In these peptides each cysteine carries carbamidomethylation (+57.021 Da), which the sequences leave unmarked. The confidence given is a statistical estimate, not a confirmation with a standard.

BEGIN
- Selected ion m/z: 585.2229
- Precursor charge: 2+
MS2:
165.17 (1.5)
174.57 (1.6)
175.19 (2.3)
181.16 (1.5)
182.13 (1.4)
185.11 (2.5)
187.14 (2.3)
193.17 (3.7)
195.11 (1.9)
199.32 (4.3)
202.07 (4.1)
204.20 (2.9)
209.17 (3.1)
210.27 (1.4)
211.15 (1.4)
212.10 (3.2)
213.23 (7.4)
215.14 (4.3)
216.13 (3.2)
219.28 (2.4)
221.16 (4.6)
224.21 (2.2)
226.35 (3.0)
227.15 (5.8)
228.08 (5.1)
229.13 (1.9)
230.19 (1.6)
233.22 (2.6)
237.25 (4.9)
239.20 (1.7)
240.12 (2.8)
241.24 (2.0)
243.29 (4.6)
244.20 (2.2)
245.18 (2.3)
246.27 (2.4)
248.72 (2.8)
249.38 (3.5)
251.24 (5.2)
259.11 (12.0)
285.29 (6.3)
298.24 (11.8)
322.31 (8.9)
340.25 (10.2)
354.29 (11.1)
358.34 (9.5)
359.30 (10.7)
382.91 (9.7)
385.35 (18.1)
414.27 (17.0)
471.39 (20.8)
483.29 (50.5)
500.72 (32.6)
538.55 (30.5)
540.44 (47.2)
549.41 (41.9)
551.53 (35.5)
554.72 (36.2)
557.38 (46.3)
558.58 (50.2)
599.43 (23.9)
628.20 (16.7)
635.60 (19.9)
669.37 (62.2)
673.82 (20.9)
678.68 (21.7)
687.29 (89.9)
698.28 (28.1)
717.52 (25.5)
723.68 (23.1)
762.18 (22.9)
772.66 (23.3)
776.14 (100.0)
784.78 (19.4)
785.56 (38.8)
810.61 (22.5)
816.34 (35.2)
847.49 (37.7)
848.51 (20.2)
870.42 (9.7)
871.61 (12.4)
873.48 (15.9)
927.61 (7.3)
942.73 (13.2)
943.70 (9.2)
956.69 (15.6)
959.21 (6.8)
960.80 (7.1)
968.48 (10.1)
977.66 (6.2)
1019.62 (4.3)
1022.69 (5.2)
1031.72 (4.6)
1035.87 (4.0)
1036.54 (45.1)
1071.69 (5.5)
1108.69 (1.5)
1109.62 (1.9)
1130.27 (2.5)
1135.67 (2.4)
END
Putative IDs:
1. SNPDSWEGYD (confidence 0.99)
Chemical formula: C50H64N12O21
Theoretical neutral mass: 1168.4309 Da
Error: +0.3 ppm
Share of listed intensity explained: 24%
Bond coverage: 8 of 9
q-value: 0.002
Cleavage: one end was not made by the enzyme
Ion assignments: b2-NH3 at 185.11; b2 at 202.07; y3 at 354.29; b4 at 414.27; y4 at 483.29; y5 at 669.37; b6 at 687.29; b7 at 816.34; y7 at 871.61; b8 at 873.48; y8 at 968.48; b9 at 1036.54

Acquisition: Sample: Arabidopsis thaliana. enzyme=trypsin. The spectra were recorded on LTQ Orbitrap Velos. Fragment masses are of low resolution, good to about 0.5 m/z.